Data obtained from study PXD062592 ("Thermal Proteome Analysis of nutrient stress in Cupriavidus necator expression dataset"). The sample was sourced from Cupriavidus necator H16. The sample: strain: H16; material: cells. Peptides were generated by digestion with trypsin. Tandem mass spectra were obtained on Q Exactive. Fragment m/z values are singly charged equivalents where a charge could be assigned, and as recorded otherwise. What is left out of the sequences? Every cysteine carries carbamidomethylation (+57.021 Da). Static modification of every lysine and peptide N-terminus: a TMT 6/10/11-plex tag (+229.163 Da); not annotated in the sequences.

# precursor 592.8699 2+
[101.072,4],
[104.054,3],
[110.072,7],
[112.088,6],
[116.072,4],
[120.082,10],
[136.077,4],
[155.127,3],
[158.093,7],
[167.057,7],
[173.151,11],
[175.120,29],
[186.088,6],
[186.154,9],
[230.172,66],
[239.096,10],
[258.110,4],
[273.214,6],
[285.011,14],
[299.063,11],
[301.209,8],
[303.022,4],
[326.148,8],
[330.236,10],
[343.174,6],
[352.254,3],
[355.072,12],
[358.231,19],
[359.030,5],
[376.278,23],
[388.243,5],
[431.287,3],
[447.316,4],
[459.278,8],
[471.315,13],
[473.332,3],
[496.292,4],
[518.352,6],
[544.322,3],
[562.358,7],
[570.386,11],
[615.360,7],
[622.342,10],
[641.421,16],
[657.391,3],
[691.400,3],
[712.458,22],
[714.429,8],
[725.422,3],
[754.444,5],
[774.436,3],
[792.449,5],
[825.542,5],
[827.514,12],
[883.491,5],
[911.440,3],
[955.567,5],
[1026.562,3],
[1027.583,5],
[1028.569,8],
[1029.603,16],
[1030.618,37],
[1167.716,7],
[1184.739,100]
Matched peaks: y1 +R (175.120) | y5 (544.322) | y6 +A (615.360) | y7 +V (714.429) | y8 +L (827.514) | b1 +Q (358.231) | b2 +L (471.315) | b3 +V (570.386) | b4 +A (641.421) | b5 +A (712.458) | b6 +I (825.542) | y1-NH3 (158.093) | y3-NH3 (343.174) | a1 (330.236) | precursor (1184.739) | imm(Q) (101.072) | imm(R-NH3) (112.088) | intact tag (230.172)
Likeliest peptide: QLVAAIGQR
Match confidence: 99%
Alternatives: none found
Mods: only the fixed ones
Molecular formula: C49[13C]4H94N15[15N]O14
Calculated monoisotopic mass: 1183.7240 Da
Precursor error: +1.1 ppm
Bond coverage: 7 of 8
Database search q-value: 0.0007
Observed mass: 1183.725 Da
Order not shown by the fragments: G7-Q8